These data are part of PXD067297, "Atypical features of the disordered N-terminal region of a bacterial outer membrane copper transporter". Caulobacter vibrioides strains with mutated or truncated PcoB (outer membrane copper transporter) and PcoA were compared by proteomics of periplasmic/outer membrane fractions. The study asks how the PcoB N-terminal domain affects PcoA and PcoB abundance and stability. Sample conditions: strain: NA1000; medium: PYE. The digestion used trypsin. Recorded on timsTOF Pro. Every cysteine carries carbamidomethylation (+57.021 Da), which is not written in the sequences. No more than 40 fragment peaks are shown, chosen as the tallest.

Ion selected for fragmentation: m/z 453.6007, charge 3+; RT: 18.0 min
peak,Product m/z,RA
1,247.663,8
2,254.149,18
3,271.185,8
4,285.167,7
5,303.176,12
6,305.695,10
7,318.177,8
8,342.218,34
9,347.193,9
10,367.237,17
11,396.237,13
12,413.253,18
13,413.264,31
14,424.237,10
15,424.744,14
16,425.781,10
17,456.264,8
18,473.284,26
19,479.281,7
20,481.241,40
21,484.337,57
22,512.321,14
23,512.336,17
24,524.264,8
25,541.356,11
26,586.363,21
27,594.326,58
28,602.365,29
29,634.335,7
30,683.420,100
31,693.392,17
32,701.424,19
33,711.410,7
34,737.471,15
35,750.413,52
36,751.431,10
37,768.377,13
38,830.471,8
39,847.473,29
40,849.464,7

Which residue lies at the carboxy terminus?
Lysine (K).

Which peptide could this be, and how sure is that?
RAGKVPGVLYGGGK
P(correct): 99%

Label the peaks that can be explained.
247.66 is b5-H2O(2+); 254.15 is internal VPG; 285.17 is b3; 318.18 is y4; 396.24 is b4-NH3; 413.26 is b4; 424.24 is y9(2+); 481.24 is y5; 484.34 is a5; 512.34 is b5; 594.33 is y6; 693.39 is y7; 750.41 is y8; 847.47 is y9